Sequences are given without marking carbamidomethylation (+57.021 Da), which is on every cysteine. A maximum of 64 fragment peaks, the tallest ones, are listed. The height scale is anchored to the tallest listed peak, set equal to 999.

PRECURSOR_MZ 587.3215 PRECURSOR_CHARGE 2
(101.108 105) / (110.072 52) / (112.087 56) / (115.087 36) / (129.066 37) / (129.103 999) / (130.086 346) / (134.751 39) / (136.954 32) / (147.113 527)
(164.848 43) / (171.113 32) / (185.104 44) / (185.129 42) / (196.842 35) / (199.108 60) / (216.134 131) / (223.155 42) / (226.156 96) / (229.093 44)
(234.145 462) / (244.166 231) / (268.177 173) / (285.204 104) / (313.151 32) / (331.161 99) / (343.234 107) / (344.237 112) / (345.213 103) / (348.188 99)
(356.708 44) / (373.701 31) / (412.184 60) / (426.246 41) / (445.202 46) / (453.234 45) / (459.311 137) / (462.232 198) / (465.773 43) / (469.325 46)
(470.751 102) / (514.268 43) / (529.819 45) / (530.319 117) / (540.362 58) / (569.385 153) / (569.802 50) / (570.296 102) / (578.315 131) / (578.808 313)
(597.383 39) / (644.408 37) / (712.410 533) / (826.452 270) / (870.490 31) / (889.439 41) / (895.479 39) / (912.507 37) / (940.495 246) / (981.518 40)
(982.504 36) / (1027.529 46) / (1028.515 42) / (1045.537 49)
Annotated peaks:
129.10 → y1-H2O
712.41 → b7
147.11 → y1
234.15 → y2
130.09 → y1-NH3
578.81 → parent-NH3^2+
826.45 → b8
940.50 → b9
462.23 → y4
268.18 → b2-NH3
569.39 → a6
216.13 → y2-H2O
578.32 → parent-H2O^2+
101.11 → a1
285.20 → b2
470.75 → b9^2+
348.19 → y3
331.16 → y3-NH3
540.36 → b5
112.09 → imm R-NH3
1045.54 → y10
445.20 → y4-NH3
1027.53 → b10
469.33 → b4
356.71 → b7^2+
229.09 → internal-NN
514.27 → b10^2+
1028.52 → y10-NH3
185.13 → internal-LA
889.44 → y9
597.38 → b6
912.51 → a9
129.07 → internal-AG
Shortlist:
1) KRLAAGDNNSK: 99%
Modified residues: none
Matched intensity: 74%
Bonds covered: 9 of 10
Neutral mass: 1172.628 Da

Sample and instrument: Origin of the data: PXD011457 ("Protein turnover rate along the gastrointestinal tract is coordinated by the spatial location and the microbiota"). organism=Mus musculus. Sample conditions: fraction: SAX fraction pH 11. Protease used: trypsin. Spectra were acquired by HCD fragmentation.